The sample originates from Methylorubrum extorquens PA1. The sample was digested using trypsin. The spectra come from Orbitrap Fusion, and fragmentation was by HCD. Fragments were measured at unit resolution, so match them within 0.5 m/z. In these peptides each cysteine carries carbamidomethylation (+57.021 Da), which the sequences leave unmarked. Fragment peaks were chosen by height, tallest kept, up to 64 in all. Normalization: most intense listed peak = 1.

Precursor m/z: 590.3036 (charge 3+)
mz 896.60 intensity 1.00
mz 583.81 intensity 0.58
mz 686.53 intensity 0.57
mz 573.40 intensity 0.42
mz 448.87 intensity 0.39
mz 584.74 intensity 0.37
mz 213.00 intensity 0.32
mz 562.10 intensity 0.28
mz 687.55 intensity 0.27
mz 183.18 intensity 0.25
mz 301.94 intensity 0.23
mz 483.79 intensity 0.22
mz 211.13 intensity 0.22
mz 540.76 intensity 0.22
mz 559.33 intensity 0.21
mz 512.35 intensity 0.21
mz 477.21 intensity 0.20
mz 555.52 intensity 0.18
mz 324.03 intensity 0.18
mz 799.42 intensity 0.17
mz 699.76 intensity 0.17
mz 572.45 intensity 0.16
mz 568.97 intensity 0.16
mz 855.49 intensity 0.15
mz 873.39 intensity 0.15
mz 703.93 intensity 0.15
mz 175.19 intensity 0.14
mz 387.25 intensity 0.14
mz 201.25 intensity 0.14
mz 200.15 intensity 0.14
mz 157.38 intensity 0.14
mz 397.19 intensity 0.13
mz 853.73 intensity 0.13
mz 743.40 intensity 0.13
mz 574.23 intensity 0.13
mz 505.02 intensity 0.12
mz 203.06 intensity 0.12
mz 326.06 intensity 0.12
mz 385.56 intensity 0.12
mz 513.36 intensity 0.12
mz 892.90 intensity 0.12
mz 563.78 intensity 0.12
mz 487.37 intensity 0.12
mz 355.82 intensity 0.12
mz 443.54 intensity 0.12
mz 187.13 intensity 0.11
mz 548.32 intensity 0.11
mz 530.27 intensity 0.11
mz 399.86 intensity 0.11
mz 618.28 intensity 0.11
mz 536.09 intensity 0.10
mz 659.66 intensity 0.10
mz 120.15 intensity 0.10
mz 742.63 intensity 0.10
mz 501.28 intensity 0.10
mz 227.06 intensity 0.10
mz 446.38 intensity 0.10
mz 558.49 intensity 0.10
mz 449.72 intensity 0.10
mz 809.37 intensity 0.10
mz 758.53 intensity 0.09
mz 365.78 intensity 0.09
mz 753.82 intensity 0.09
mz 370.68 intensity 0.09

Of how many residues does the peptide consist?
15 amino acid residues.

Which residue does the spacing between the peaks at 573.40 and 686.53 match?
A difference of 113.13 is observed; it matches leucine or isoleucine (L/I), residue mass 113.08.

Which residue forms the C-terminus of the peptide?
R (arginine).

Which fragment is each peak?
175.19 is y1+ +R | 573.40 is y4+ +WVI | 686.53 is y5+ +L | 799.42 is y6+ +L | 896.60 is y7+ +P | 448.87 is y7++ | 530.27 is b5+ | 873.39 is b8+ +PDM | 211.13 is b2-H2O+ | 397.19 is b4-H2O+ | 387.25 is y3+ or a4+ | 574.23 is y4+ isotope | 687.55 is y5+ isotope

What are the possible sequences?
{"EVDADPDMPLLWVIR": 0.99}